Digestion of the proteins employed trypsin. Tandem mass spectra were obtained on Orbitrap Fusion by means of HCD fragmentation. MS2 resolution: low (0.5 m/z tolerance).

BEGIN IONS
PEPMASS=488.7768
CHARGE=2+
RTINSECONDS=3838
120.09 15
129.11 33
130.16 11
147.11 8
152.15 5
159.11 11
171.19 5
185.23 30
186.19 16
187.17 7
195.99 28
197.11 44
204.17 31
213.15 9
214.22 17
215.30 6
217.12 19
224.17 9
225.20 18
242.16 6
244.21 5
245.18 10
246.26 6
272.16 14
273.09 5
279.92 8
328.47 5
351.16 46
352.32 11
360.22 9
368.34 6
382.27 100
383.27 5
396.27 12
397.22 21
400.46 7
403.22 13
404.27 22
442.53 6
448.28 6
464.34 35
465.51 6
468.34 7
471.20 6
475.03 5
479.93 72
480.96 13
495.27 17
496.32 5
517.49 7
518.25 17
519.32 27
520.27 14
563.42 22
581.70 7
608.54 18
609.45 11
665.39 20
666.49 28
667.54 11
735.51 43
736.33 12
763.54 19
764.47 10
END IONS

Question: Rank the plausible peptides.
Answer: QIGDVLFGK
Estimated confidence: 0.99

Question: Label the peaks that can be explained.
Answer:
- 120.09: imm F
- 129.11: y(1)-H2O
- 147.11: y(1)
- 204.17: y(2)
- 214.22: a(2)
- 224.17: b(2)-H2O
- 225.20: b(2)-NH3
- 242.16: b(2)
- 351.16: y(3)
- 352.32: y(3) iso1
- 368.34: y(7)²⁺
- 396.27: b(4)-H2O
- 397.22: b(4)-NH3
- 464.34: y(4)
- 465.51: y(4) iso1
- 479.93: parent-H2O²⁺
- 495.27: b(5)-H2O
- 563.42: y(5)
- 735.51: y(7)
- 736.33: y(7) iso1

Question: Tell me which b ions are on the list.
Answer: b2.

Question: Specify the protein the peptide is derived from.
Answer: DNA polymerase I (polA, A0A1S1P3R8), residues 699 to 707.

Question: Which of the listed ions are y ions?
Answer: y1, y2, y3, y4, y5 and y7.

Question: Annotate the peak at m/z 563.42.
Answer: m/z 563.42 is labelled y(5), which refers to the last 5 residues (VLFGK), charge 1+.